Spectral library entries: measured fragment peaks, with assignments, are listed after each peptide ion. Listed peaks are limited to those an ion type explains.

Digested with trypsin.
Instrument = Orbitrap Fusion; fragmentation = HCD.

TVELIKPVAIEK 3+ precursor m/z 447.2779
129.102 73 y1-H2O+
130.086 17 y1-NH3+
147.113 32 y1+
173.128 100 a2+
183.113 7 b2-H2O+
201.123 34 b2+
258.145 13 y2-H2O+
276.155 10 y2+
460.276 5 y4+
570.354 8 y10++
656.396 25 y6+
784.491 7 y7+
Posterior probability: 99%

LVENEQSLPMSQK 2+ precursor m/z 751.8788
129.102 77 y1-H2O+
130.086 34 y1-NH3+
147.112 61 y1+
185.164 61 a2+
213.159 32 b2+
258.144 17 y2-NH3+
343.161 12 internal VEN
362.203 20 y3+
476.217 12 y4-NH3+
590.296 100 y5+
790.412 26 y7+
1161.556 13 y10+
1290.596 17 y11+
Posterior probability: 99%

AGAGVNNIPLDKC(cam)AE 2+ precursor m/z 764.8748
200.102 7 b3+
257.124 20 b4+
567.250 9 b7-NH3+
622.249 7 y5+
832.385 100 y7+
945.468 10 y8+
1059.509 12 y9+
1173.551 14 y10+
Posterior probability: 99%